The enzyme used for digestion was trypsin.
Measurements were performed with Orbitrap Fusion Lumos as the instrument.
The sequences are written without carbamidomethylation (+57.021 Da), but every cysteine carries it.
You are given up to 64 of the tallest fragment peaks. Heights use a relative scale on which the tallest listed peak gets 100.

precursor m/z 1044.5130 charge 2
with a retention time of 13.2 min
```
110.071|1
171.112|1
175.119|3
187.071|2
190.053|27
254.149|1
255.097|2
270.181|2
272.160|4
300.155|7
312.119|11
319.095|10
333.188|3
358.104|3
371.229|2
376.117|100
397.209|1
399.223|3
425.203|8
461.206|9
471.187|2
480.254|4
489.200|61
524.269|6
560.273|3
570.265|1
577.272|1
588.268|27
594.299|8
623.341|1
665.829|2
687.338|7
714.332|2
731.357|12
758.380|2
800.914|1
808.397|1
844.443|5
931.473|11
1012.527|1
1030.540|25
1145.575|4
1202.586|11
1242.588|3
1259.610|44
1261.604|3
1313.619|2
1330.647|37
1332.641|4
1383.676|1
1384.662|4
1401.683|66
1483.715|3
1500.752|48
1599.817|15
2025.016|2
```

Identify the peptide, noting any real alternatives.
(+42.01)-M(+15.99)EGLVVAAGGDVSLHNFSAR
Probability correct: 0.99

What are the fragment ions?
376.12 (b3) | 1401.68 (y14) | 489.20 (b4) | 1500.75 (y15) | 1259.61 (y12) | 1330.65 (y13) | 588.27 (b5) | 190.05 (b1) | 1030.54 (y9) | 1599.82 (y16) | 731.36 (y6) | 931.47 (y8) | 312.12 (b3-CH4SO) | 1202.59 (y11) | 319.10 (b2) | 461.21 (a4) | 594.30 (y5) | 425.20 (b4-CH4SO) | 687.34 (b6) | 300.16 (int(EGL)) | 524.27 (b5-CH4SO) | 844.44 (y7) | 1384.66 (y14-NH3) | 1145.58 (y10) | 480.25 (y4) | 333.19 (y3) | 399.22 (int(EGLV)) | 1242.59 (y12-NH3) | 1483.72 (y15-NH3) | 560.27 (a5) | 358.10 (b3-H2O) | 175.12 (y1) | 270.18 (int(GLV)) | 471.19 (b4-H2O) | 665.83 (y13^2+) | 187.07 (int(EG)) | 714.33 (y6-NH3) | 758.38 (b7) | 255.10 (b2-CH4SO) | 1313.62 (y13-NH3) | 577.27 (y5-NH3) | 623.34 (b6-CH4SO) | 110.07 (Imm-H) | 1383.68 (y14-H2O) | 1012.53 (y9-H2O) | 171.11 (int(GL))

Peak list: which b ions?
b1, b2, b3, b4, b5, b6 and b7.

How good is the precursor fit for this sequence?
Theoretical m/z 1044.5126; mass error +0.4 ppm.

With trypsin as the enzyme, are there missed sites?
No, none.

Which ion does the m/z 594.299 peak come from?
Ion y5 is the peak at m/z 594.299: the last 5 residues (NFSAR), charge 1+.